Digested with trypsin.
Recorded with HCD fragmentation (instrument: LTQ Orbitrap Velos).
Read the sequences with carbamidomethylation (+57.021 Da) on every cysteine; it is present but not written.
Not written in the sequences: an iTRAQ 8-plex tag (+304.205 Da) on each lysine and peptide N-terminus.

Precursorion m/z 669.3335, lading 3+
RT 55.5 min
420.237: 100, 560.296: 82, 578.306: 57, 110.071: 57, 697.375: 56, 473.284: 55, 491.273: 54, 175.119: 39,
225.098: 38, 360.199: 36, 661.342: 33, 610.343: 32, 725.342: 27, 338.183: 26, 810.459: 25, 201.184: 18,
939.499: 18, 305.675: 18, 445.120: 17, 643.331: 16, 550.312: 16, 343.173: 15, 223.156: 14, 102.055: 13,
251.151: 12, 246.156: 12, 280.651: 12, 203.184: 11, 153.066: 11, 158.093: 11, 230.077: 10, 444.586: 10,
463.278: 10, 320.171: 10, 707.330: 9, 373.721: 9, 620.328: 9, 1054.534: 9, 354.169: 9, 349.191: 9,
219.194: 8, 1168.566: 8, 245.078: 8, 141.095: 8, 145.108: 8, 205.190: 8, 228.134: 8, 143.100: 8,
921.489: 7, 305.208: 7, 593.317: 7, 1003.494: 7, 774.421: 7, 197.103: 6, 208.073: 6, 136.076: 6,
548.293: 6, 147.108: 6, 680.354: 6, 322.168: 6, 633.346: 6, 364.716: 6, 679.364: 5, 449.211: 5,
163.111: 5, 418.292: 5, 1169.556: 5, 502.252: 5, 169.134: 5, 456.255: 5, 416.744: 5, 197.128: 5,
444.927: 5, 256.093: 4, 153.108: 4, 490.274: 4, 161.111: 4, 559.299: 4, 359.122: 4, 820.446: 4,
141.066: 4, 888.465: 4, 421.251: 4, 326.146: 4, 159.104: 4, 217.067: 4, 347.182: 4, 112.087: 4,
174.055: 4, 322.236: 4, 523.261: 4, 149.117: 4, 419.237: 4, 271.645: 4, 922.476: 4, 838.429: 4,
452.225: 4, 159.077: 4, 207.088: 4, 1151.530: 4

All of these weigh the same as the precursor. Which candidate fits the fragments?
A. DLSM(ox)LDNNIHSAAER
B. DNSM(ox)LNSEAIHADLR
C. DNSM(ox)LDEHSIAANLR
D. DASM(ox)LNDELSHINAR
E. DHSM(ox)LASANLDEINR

The peptide is DASM(ox)LNDELSHINAR (D). Per candidate, the matched b and y ions number 3 for A, 2 for B, 3 for C, 17 for D and 3 for E.

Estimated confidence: near certain, 99%
Assignments:
y(1) 175.12
y(2) 246.16
y(3) 360.20
y(4) 473.28
y(5) 610.34
y(5)^2 305.68
y(6) 697.38
y(6)^2 349.19
y(7) 810.46
y(8) 939.50
y(9) 1054.53
y(10) 1168.57
b(1) 420.24
b(2) 491.27
b(3) 578.31
b(4) 725.34
b(5) 838.43
y(1)-NH3 158.09
y(3)-NH3 343.17
y(4)-NH3 456.26
y(5)-NH3 593.32
y(6)-H2O 679.36
y(6)-NH3 680.35
y(8)-H2O 921.49
y(8)-NH3 922.48
b(3)-H2O 560.30
b(4)-CH4SO 661.34
b(4)-H2O 707.33
b(5)-CH4SO 774.42
b(6)-CH4SO 888.47
a(2) 463.28
a(3) 550.31
prec^2 1003.49
internal AS-H2O 141.07
internal AS 159.08
internal SH-CO 197.10
internal SH-H2O 207.09
internal HI-CO 223.16
internal SH 225.10
internal LN 228.13
internal ND 230.08
internal DE 245.08
internal HI 251.15
internal LSH-H2O 320.17
internal LSH 338.18
internal NDE 359.12
internal SHIN 452.23
immonium E 102.06
immonium H 110.07
immonium R-NH3 112.09
tag ion 305.21
y(10) M+1 1169.56